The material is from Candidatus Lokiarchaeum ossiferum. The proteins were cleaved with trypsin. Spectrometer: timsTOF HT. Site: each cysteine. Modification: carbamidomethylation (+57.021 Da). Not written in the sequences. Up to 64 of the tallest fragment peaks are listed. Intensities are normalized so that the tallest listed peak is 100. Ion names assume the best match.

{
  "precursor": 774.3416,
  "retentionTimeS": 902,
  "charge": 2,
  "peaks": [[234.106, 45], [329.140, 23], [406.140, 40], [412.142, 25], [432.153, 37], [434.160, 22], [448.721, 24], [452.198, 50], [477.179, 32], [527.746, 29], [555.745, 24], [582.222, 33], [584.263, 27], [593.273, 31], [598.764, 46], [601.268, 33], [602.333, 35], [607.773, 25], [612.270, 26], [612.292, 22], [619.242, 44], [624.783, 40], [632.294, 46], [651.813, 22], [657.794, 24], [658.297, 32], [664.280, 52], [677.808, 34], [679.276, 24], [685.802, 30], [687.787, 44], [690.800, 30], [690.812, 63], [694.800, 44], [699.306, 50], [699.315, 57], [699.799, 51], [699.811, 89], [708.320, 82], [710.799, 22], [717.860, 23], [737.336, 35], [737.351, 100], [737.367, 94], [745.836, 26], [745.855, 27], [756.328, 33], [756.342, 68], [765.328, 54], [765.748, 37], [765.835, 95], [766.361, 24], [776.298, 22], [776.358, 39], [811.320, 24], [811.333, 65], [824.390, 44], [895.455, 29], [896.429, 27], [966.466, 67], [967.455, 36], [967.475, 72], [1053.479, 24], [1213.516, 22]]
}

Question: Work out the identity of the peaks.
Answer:
234.106 y2
477.179 y4-H2O
582.222 y5
598.764 b12-NH3^2
657.794 b13^2
658.297 b13^2 M+1
699.306 b14-H2O^2
699.799 b14-NH3^2
708.320 b14^2
737.351 b7
765.328 parent-H2O^2
765.835 parent-NH3^2
811.320 y8
824.390 b8
966.466 b10
967.475 b10 M+1
1053.479 b11
1213.516 b12

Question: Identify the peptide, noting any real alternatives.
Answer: KGEHDAVSAASCTTN (99%)

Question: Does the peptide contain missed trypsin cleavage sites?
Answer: No cut occurred after K1, so the count is 1.

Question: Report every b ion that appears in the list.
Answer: b7, b8, b10, b11, b12, b13 and b14.

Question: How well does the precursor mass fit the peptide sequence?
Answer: The theoretical value, m/z 774.3414, yields a relative error of +0.3 ppm.